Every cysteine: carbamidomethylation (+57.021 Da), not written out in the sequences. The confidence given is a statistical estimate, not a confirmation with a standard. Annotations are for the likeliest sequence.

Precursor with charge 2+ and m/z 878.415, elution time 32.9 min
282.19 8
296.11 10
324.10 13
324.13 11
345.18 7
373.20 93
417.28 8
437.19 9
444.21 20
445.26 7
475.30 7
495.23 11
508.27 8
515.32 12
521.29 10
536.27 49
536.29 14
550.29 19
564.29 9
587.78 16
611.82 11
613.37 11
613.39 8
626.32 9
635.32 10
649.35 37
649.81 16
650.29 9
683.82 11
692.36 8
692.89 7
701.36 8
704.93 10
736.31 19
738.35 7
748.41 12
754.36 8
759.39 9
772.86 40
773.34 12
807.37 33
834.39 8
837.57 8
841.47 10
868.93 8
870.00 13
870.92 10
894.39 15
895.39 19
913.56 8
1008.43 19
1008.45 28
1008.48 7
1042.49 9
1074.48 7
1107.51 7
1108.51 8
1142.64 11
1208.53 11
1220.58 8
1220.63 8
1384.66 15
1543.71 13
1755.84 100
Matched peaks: 444.21 y3 +CHK | 736.31 y5 +EY | 807.37 y6 +A | 894.39 y7 +S | 1008.43 y8 +N | 1107.51 y9 +V | 1220.58 y10 +I | 1543.71 y12 +CY | 373.20 b3 +VIC | 536.27 b4 +Y | 649.35 b5 +I | 748.41 b6 +V | 683.82 y11-17^2+ | 1755.84 parent | 1108.51 y9 13C
Peptide: VICYIVNSAEYCHK - almost certain
PTMs: only the fixed ones
Molecular formula: C77H118N20O23S2
Theoretical neutral mass: 1754.8120 Da
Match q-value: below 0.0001
Observed mass: 1754.815 Da
Order not shown by the fragments: V1-I2, E10-Y11, C12-K14

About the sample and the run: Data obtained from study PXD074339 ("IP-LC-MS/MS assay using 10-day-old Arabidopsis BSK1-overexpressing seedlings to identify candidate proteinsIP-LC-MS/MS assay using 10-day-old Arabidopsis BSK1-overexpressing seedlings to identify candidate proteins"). Sample origin: Arabidopsis thaliana. Sample conditions: material: seedlings; time: 10 days; extract: anti-GFP immunoprecipitation. The digesting enzyme was trypsin. How were the spectra acquired? On timsTOF Pro, using CID.